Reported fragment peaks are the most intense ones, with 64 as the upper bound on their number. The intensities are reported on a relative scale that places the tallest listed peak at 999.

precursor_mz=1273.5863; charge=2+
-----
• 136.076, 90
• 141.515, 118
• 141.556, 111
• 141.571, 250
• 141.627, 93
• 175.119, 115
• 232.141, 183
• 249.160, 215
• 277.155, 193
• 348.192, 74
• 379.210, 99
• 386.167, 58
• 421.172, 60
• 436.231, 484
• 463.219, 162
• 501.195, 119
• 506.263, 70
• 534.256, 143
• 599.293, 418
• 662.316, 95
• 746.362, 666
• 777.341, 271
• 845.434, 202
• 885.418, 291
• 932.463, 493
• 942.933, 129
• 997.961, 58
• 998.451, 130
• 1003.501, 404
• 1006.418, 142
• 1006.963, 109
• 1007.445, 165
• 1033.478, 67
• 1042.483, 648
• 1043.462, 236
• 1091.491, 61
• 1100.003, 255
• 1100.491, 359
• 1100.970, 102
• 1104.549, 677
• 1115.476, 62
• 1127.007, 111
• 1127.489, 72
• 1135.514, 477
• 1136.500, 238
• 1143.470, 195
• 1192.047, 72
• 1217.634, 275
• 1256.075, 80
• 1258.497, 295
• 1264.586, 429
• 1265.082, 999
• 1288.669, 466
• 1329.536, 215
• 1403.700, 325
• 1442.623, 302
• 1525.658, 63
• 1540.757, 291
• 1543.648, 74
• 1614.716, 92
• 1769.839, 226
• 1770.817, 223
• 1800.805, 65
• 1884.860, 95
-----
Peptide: YIADAQDGGDHDALTASVFYGFGR, confident
Modifications: none
Chemical formula: C113H160N30O38
Monoisotopic mass: 2545.1510 Da
Precursor mass error: +2.8 ppm
Matched intensity: 84%
Cleavages seen: 21 of 23
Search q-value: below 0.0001
Protein: TonB-dependent receptor plug (Celly_1082, F0REV6)
Location: 810-833
Taxon: Cellulophaga lytica
Order taken from the database: G8-D10
Fragment ions: immonium Y = 136.076, y1 = 175.119, y2 = 232.141, a2 = 249.160, b2 = 277.155, b3 = 348.192, y3 = 379.210, int(ADAQ) = 386.167, y4 = 436.231, b4 = 463.219, a5 = 506.263, b5 = 534.256, y5 = 599.293, b6 = 662.316, y6 = 746.362, b7 = 777.341, y7 = 845.434, y17(2+) = 885.418, y8 = 932.463, y18(2+) = 942.933, y19-18(2+) = 997.961, y19-17(2+) = 998.451, y9 = 1003.501, b10 = 1006.418, y19(2+) = 1006.963, y20-18(2+) = 1033.478, y20(2+) = 1042.483, y21-17(2+) = 1091.491, y21(2+) = 1100.003, y10 = 1104.549, a11 = 1115.476, y22-17(2+) = 1127.007, y22(2+) = 1135.514, b11 = 1143.470, y23(2+) = 1192.047, y11 = 1217.634, b12 = 1258.497, precursor-18(2+) = 1264.586, precursor-17(2+) = 1265.082, y12 = 1288.669, b13 = 1329.536, y13 = 1403.700, b14 = 1442.623, b15-18 = 1525.658, y14 = 1540.757, b16 = 1614.716, y17 = 1769.839, b18 = 1800.805, y18 = 1884.860

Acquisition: The study covers Cellulophaga lytica and Pseudosulfitobacter pseudonitzschiae. The sample: material: cells from agar colonies; medium: RMAR agar (1.2% agar). The digestion used trypsin. The fragmentation method was HCD, and the measurements were made on Orbitrap Exploris 480.